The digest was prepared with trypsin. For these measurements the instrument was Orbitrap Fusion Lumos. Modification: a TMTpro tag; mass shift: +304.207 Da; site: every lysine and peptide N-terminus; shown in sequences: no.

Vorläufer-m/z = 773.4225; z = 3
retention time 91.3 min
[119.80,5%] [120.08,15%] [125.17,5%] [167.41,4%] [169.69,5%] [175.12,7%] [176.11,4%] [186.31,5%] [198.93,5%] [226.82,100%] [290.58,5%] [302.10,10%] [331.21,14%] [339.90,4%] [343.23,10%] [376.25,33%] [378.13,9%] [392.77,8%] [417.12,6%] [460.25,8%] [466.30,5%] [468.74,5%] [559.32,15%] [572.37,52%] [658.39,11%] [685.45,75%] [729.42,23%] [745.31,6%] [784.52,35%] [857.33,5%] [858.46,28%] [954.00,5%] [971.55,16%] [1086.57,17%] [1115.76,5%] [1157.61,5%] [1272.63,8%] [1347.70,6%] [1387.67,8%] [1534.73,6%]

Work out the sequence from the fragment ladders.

The precursor, m/z 773.4225 with charge state 3+, has neutral mass 2317.246 Da.

From the C-terminus, the y series, with water plus one proton (19.018) as its origin:
y1 175.12: +156.10 = R
y(n) 331.21: +156.09 = a gap consistent with R, or G + V
y(n) 460.25: +129.04 = E
y(n) 559.32: +99.07 = V
y(n) 658.39: +99.07 = V
y(n) 729.42: +71.03 = A
y(n) 858.46: +129.04 = E
y(n) 971.55: +113.09 = L/I
y(n) 1086.57: +115.02 = D
y(n) 1157.61: +71.04 = A
y(n) 1272.63: +115.02 = D
y(n) 1387.67: +115.04 = D
y(n) 1534.73: +147.06 = F
Beyond the last y ion, up to the whole peptide (MH+): 783.52 = a gap that this step does not resolve

b ions: N-terminus first, starting mass one proton (1.007):
b1 376.25: +375.24 = A with the terminal +304.21
b3 572.37: +196.12 = a gap consistent with P + V
b4 685.45: +113.08 = L/I
b5 784.52: +99.07 = V
b(n) 1347.70: +563.18 = a gap that this step does not resolve

What the steps support is A<196.12>LVFDDADLEAVVE<156.09>R; they leave the rest open. Mass does not tell L from I, so L stands for either.

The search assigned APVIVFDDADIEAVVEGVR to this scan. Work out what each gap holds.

196.12 = PV (calculated 196.121)
156.09 = GV (calculated 156.090)
Its calculated mass is 2317.249 Da, and the precursor gives 2317.246.

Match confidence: 99%
Assignments: 120.08 (F immonium); 175.12 (y1); 302.10 (int(DDA)); 331.21 (y3); 376.25 (b1); 378.13 (int(FDD)); 417.12 (int(DDAD)); 460.25 (y4); 559.32 (y5); 572.37 (b3); 658.39 (y6); 685.45 (b4); 729.42 (y7); 784.52 (b5); 858.46 (y8); 971.55 (y9); 1086.57 (y10); 1157.61 (y11); 1272.63 (y12); 1347.70 (b10); 1387.67 (y13); 1534.73 (y14)